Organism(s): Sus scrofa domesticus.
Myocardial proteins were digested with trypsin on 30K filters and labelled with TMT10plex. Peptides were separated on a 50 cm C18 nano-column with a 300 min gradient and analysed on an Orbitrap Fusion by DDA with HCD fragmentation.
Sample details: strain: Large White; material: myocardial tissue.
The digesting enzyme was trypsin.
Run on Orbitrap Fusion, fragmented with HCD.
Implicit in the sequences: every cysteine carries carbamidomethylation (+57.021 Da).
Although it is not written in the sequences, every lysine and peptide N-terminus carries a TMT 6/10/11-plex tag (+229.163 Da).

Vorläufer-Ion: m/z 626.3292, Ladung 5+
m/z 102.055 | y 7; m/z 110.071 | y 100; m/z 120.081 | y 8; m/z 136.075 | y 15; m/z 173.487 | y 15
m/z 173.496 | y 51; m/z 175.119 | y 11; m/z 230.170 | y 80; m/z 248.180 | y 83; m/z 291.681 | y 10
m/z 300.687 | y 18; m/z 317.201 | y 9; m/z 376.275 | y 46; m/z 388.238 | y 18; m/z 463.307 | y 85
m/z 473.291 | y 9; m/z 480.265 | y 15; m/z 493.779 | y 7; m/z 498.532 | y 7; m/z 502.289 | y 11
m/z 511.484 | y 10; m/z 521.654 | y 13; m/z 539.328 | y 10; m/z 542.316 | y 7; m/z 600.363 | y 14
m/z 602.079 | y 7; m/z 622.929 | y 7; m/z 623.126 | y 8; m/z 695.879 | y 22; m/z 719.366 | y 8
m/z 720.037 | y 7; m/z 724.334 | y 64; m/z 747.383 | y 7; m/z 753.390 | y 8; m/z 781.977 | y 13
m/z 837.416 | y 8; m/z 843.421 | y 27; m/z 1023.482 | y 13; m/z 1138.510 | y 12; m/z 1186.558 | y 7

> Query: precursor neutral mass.
The calculation (m/z − 1.00728) × 5 returns 3126.610 Da.

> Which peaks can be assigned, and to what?
376.275: y1 +K, 463.307: y2 +S, 600.363: y3 +H, 300.687: y3^2+, 317.201: b1 +S, 480.265: b2 +Y, 724.334: b4 +ED, 837.416: b5 +I, 1023.482: b7 +AD, 1138.510: b8 +D, 719.366: b14^3+, 843.421: b18^3+, 291.681: y3-H2O^2+, 622.929: parent-NH3^5+, 102.055: imm. E, 110.071: imm. H, 120.081: imm. F, 136.075: imm. Y, 230.170: whole tag, 623.126: parent-NH3^5+ iso1

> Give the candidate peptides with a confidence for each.
1) SYEDIADDERFKVETVGDHSK (high)

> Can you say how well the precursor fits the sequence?
Using the theoretical m/z of 626.3288, one obtains an error of +0.6 ppm.

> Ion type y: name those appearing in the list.
y1, y2 and y3.